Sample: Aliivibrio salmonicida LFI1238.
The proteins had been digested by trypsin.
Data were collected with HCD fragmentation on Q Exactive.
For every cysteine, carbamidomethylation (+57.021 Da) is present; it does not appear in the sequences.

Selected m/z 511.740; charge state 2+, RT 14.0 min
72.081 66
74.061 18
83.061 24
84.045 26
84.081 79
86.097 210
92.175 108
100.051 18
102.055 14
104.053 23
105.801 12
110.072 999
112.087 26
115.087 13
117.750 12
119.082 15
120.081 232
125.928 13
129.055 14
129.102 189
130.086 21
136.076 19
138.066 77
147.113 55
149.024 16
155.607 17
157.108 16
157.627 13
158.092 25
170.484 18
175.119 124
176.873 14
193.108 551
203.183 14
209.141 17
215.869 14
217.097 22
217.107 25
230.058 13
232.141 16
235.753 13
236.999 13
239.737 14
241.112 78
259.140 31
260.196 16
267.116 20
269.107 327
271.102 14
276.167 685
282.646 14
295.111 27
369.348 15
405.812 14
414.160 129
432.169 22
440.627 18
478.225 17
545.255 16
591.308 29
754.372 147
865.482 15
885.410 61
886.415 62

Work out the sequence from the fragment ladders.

For precursor m/z 511.740 and charge 2+: neutral mass 1021.465 Da.

y ladder (C-terminus first), start = water + proton (19.018):
y1 175.119: +156.101 = R
y2 276.167: +101.048 = T
y4 478.225: +202.058 = a mass that would fit A + M, or D + S
y5 591.308: +113.083 = L/I
y6 754.372: +163.064 = Y
y7 885.410: +131.038 = M
From the final y ion to the full peptide (MH+): 137.06 = H

For the b series, read from the N-terminus and start from a proton (1.007):
b2 269.107: +268.100 = a mass that would fit H + M
b3 432.169: +163.062 = Y
b4 545.255: +113.086 = L/I

That gives HMYL[202.058]TR; these steps do not settle the rest. L = Leu or Ile.

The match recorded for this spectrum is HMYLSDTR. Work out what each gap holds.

- SD: calculated 202.059, observed 202.058
Total: 1021.465 Da calculated, 1021.465 Da from the precursor.

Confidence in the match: 0.99
Assigned peaks:
| m/z | ion |
|---|---|
| 175.12 | y1 |
| 276.17 | y2 |
| 478.23 | y4 |
| 591.31 | y5 |
| 754.37 | y6 |
| 885.41 | y7 |
| 269.11 | b2 |
| 432.17 | b3 |
| 545.26 | b4 |
| 157.11 | y1-H2O |
| 158.09 | y1-NH3 |
| 259.14 | y2-NH3 |
| 414.16 | b3-H2O |
| 241.11 | a2 |
| 267.12 | int(MY-CO) |
| 295.11 | int(MY) |
| 74.06 | immonium T |
| 86.10 | immonium L/I |
| 104.05 | immonium M |
| 110.07 | immonium H |
| 112.09 | immonium R-NH3 |
| 136.08 | immonium Y |
| 886.42 | y7 isotope |